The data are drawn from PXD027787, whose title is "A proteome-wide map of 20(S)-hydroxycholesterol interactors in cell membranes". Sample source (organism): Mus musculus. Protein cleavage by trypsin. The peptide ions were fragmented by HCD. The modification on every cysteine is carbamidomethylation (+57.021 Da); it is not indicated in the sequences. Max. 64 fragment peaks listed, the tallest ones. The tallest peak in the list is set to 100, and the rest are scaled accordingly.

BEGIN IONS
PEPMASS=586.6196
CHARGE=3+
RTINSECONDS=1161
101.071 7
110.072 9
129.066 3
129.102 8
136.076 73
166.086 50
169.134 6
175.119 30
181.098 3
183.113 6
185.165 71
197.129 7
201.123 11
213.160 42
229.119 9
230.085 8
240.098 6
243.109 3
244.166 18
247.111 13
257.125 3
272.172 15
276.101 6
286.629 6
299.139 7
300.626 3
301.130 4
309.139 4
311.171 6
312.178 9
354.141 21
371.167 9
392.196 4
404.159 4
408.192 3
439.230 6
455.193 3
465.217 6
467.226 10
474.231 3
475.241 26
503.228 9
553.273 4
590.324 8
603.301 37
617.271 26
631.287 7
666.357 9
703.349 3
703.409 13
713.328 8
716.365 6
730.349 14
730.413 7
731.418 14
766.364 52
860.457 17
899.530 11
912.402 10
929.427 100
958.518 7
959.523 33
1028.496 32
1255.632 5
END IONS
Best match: VM[+15.9949]QQNLVYYQYHR, very high, 99%
Modified residues: oxidation on M2
Calculated mass: 1756.8355 Da
Matched intensity: 66%
Protein match: Cartilage-associated protein (Crtap, Q9CYD3)
Position in protein: 329-341
Organism: Mus musculus
Observed mass: 1756.837 Da
Order not shown by the fragments: V1-M2
Assigned peaks: 175.119 y1, 312.178 y2, 475.241 y3, 603.301 y4, 766.364 y5, 929.427 y6, 465.217 y6++, 1028.496 y7, 1255.632 y9, 247.111 b2, 503.228 b4, 617.271 b5, 730.349 b6, 912.402 y6-NH3, 183.113 b2-CH4SO, 311.171 b3-CH4SO, 439.230 b4-CH4SO, 553.273 b5-CH4SO, 666.357 b6-CH4SO, 713.328 b6-NH3, 185.165 int(LV-CO), 213.160 int(LV), 243.109 int(QN), 257.125 int(QQ), 276.101 int(M[+15.9949]Q), 301.130 int(YH), 371.167 int(QQN), 404.159 int(M[+15.9949]QQ), 455.193 int(YYQ), 101.071 imm(Q), 110.072 imm(H), 136.076 imm(Y)